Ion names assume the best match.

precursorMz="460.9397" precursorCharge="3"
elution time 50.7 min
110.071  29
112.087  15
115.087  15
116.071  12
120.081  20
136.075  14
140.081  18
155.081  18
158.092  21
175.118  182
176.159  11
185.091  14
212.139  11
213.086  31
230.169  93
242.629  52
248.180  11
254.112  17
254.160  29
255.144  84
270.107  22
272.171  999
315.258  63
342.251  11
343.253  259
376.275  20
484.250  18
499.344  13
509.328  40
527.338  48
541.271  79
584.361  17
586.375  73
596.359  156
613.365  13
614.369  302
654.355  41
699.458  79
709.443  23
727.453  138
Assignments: {"112.087": "imm R-NH3", "155.081": "int GP", "158.092": "y1-NH3", "175.118": "y1", "185.091": "int PS", "213.086": "int PD", "230.169": "cleaved tag", "242.629": "y4^2+", "254.160": "y2-H2O", "255.144": "y2-NH3", "270.107": "int GPD", "272.171": "y2", "315.258": "a1", "343.253": "b1", "484.250": "y4", "499.344": "a3", "509.328": "b3-H2O", "527.338": "b3", "541.271": "y5", "586.375": "a4", "596.359": "b4-H2O", "614.369": "b4", "654.355": "y6", "699.458": "a5", "709.443": "b5-H2O", "727.453": "b5"}
Putative peptide: [TMT6plex]-LPSSLLGPDPR
Conf.: very strong, 99%
Chemical formula: C59[13C]4H106N15[15N]O18; Calculated monoisotopic mass: 1379.7976 Da; Backbone bonds with an ion: 8 of 10; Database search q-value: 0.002; From protein: LEM domain-containing protein 2 (LEMD2, Q8NC56); Protein positions: 172-182

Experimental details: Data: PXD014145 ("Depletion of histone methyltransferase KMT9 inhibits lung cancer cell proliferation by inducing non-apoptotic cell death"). The origin of the sample is Homo sapiens. Sample conditions: strain: A549; material: cells; time: 3 days after transfection; medium: DMEM with 10% fetal calf serum; mixed conditions: siControl and siKMT9alpha knock-down, 4 replicates each. Digestion: trypsin. Acquired on Q Exactive with HCD.